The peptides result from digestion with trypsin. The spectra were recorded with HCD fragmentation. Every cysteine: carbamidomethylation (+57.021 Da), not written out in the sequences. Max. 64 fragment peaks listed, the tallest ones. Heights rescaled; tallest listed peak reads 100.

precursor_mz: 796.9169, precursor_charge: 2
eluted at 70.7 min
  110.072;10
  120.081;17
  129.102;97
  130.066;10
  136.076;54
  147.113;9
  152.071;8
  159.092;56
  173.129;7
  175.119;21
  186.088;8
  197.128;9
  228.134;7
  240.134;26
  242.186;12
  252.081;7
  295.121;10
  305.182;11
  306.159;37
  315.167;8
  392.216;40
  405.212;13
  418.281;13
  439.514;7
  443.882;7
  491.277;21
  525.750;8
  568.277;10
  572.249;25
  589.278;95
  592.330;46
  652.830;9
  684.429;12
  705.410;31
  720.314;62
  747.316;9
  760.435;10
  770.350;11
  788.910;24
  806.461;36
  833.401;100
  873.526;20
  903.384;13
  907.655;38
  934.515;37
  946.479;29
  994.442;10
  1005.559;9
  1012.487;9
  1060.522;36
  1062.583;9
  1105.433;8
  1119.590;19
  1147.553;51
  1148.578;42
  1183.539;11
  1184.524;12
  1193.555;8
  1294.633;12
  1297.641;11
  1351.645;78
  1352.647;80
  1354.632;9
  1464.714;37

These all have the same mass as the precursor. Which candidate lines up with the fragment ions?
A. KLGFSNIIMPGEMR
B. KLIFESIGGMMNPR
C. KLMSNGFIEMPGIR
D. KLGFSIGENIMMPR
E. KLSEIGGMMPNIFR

Choice A, KLGFSNIIMPGEMR.

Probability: 99%
Fragment annotation: {"y1": 175.119, "y2": 306.159, "y5": 589.278, "y6": 720.314, "y7": 833.401, "y8": 946.479, "y9": 1060.522, "y10": 1147.553, "y11": 1294.633, "y12": 1351.645, "y13": 1464.714, "b2": 242.186, "b7": 760.435, "b8": 873.526, "y5-NH3": 572.249, "int. NI": 228.134, "int. SNI": 315.167, "int. LGFS": 405.212, "immonium F": 120.081, "y12 isotope": 1352.647}